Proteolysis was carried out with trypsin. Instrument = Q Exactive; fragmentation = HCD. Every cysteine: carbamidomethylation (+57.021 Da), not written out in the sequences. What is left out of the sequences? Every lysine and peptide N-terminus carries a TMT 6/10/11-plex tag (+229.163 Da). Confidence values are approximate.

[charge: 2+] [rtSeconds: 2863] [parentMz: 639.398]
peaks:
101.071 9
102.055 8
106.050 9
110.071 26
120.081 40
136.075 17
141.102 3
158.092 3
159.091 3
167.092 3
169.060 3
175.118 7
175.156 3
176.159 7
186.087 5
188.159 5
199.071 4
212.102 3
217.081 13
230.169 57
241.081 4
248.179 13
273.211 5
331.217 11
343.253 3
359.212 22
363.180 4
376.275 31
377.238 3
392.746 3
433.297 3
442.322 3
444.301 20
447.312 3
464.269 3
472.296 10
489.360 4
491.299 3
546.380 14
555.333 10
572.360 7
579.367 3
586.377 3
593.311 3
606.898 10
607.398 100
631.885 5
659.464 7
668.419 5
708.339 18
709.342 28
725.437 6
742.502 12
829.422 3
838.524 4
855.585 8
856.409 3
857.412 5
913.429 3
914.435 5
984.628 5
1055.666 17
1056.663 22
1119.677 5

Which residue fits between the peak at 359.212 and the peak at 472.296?
They sit 113.084 apart, and that matches leucine or isoleucine (L/I) (residue mass 113.084).

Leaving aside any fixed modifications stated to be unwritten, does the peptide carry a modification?
Yes, it carries oxidation on M3.

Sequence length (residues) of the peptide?
The peptide is 7 residues long.

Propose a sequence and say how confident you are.
EIM(ox)LGLK
Est. probability: 99%

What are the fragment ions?
E immonium at 102.055, whole tag at 230.169, a1 at 331.217, b1 at 359.212, y1 at 376.275, a2 at 444.301, b2 at 472.296, y2 at 489.360, y3 at 546.380, b3-64 at 555.333, precursor-64^2 at 607.398, y4 at 659.464, b4-64 at 668.419, b5-64 at 725.437, y5-64 at 742.502, b6-64 at 838.524, y6-64 at 855.585

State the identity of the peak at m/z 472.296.
The signal at m/z 472.296 corresponds to b2, namely the first 2 residues (EI), charge 1+.